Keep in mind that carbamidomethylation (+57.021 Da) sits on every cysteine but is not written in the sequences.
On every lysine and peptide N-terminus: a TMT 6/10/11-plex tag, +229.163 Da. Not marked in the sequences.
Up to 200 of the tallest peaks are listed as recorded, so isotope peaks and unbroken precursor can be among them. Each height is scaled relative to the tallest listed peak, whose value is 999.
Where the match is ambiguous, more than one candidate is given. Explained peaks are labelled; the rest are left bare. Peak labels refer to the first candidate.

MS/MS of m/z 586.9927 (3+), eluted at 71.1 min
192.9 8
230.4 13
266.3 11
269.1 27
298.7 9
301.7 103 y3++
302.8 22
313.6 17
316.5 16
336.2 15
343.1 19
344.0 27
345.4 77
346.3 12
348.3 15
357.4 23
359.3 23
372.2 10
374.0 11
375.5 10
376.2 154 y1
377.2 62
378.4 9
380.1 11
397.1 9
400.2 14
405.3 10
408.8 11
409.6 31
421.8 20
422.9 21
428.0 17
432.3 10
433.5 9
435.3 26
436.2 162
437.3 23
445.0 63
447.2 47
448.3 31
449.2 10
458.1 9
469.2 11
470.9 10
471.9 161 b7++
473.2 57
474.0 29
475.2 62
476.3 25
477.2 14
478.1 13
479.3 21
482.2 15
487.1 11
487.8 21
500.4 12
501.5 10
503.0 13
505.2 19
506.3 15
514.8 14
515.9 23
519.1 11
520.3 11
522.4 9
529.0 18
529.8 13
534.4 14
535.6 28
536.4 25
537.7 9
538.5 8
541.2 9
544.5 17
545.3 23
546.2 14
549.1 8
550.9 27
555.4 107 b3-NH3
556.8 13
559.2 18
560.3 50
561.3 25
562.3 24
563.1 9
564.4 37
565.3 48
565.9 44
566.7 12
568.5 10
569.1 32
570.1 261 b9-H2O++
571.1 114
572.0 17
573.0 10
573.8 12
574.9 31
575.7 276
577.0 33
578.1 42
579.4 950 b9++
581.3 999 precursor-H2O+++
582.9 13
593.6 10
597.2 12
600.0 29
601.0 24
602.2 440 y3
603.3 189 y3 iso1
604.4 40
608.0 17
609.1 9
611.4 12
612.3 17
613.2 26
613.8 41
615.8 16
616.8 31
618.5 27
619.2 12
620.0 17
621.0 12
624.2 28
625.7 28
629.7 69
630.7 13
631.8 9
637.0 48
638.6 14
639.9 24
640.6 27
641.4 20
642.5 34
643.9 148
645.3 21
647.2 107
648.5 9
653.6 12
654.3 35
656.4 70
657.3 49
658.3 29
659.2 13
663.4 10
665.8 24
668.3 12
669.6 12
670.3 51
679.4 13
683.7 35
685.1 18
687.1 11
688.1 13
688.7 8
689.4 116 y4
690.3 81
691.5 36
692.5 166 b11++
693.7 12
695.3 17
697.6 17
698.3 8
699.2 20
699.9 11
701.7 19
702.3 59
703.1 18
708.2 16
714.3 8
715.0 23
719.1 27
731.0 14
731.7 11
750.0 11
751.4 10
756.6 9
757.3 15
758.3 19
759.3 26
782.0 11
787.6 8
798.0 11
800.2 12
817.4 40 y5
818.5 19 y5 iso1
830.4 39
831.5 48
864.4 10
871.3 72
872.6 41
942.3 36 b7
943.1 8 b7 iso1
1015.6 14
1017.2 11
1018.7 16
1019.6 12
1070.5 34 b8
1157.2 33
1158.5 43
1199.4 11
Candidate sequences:
- DVQDAIAQSPEK (prob. 99%)
Monoisotopic mass: 1757.9565 Da
Mass error: -0.1 ppm
Cleavages seen: 4 of 11
From protein: SAFB-like transcription modulator (Sltm, Q8CH25)
Position in protein: 281-292
Protein's organism: Mus musculus
Measured neutral mass: 1757.956 Da

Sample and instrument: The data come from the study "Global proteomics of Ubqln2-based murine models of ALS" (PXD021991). Species in the dataset: Homo sapiens and Mus musculus. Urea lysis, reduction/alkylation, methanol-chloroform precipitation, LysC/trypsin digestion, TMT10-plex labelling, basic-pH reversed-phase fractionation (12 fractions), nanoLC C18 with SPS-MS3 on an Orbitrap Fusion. Sample conditions: material: hippocampus; tmt channels: Ubqln2 knockout and wild type littermates mixed; method: TMT10-plex SPS-MS3, Orbitrap Fusion; fraction: 10. Protease: trypsin. How were the ions fragmented? By CID. Expect fragment mass errors of up to 0.5 m/z.